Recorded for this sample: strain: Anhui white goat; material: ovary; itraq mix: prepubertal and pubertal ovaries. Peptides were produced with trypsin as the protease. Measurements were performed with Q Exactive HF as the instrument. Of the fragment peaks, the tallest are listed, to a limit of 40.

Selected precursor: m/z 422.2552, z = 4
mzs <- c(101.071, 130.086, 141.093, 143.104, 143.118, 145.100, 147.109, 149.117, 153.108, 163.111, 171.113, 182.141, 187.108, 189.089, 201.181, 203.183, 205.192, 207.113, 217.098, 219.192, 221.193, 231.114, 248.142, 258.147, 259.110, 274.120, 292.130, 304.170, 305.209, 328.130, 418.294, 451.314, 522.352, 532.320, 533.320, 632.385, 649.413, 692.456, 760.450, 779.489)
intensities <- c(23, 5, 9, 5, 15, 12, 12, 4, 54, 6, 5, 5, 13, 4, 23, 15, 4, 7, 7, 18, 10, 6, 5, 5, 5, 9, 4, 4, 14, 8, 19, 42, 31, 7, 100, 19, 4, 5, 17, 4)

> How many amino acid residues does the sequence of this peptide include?
10 residues.

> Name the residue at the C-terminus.
The residue is lysine (K).

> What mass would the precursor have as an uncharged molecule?
(m/z − 1.00728) × 4 = 1684.992 Da.

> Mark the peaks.
b2 = 533.320 | y1 = 451.314 | y2 = 522.352 | immonium Q = 101.071 | b1 = 418.294 | b3 = 632.385 | b4 = 760.450 | internal GL-CO = 143.118 | tag ion = 305.209 | y4 = 692.456 | internal GL = 171.113 | y5 = 779.489

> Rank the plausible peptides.
[iTRAQ8plex]-LDVQFSGLAK[iTRAQ8plex] - 0.99

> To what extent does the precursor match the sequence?
A theoretical m/z of 422.2566 puts the error at -3.3 ppm.

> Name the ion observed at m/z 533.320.
What appears at m/z 533.320 is b2, namely the first 2 residues (LD), charge 1+.

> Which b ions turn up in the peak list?
b1, b2, b3 and b4.